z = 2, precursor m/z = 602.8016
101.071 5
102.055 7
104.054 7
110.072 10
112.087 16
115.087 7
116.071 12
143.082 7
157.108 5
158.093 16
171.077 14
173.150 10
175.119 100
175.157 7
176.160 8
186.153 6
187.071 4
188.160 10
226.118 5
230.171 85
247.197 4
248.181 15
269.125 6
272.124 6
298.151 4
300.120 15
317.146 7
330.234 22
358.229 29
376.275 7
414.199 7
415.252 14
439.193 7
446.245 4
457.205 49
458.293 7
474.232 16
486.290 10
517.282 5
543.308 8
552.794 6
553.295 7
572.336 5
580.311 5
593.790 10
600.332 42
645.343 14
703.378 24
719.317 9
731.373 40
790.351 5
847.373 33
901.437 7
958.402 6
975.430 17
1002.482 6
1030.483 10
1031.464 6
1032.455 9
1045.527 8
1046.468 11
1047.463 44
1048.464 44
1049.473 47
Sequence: [+229.1629]-QGAGGMP[+15.9949]GER
Estimated confidence: 99%
PTMs: a TMT 6/10/11-plex tag on the N-terminus and oxidation on P7; Elemental formula: C45[13C]4H82N15[15N]O17S; Precursor error: +1.4 ppm; Share of listed intensity explained: 61%; Backbone bonds with an ion: 8 of 9; Protein match: Collagen type I alpha 2 (COL1A2, G9M6I6); Organism: Oreochromis niloticus; Neutral mass: 1203.589 Da; Termini: one end was not made by the enzyme; Residues the ladder does not order: P7-G8
Assigned peaks: imm Q = 101.071, imm E = 102.055, imm M = 104.054, imm R-NH3 = 112.087, int. P[+15.9949]G-CO = 143.082, y1-H2O = 157.108, y1-NH3 = 158.093, int. P[+15.9949]G = 171.077, y1 = 175.119, int. GE = 187.071, whole tag = 230.171, int. P[+15.9949]GE = 300.120, a1 = 330.234, b1 = 358.229, b2 = 415.252, y4-NH3 = 457.205, a3 = 458.293, y4 = 474.232, b3 = 486.290, b4 = 543.308, a5 = 572.336, b5 = 600.332, a6 = 703.378, y7 = 719.317, b6 = 731.373, y8 = 790.351, y9 = 847.373, b8 = 901.437, b9 = 1030.483

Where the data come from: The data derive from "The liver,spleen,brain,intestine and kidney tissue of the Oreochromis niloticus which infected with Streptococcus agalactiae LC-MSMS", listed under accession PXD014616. This sample is of Oreochromis niloticus niloticus origin. The sample: fraction: 5. For digestion, trypsin was used. Recorded with HCD fragmentation (instrument: Q Exactive).